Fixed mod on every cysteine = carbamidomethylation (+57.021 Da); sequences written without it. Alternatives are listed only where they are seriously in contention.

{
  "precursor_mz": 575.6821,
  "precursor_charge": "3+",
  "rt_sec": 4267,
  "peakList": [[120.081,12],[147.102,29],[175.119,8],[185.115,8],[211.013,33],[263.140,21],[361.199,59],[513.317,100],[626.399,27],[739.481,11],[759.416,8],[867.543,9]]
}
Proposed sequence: LSGVTSTIVQLIPLQR
Confidence: 90%
Other contenders: none
Error: +2.8 ppm; Explained intensity: 50%; Bond coverage: 6 of 15; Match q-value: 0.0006; Protein: LpcC, lipopolysaccharide core biosynthesis mannosyltransferase (lpcC, Q57C10); Observed mass: 1724.024 Da
Explained peaks:
y1+: 175.12
y4+: 513.32
y5+: 626.40
y6+: 739.48
b8+: 759.42
y7+: 867.54

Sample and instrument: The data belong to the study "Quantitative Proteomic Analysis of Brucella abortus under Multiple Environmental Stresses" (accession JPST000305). Sample origin: Brucella abortus. For digestion, trypsin was used. The spectra were recorded on Q Exactive.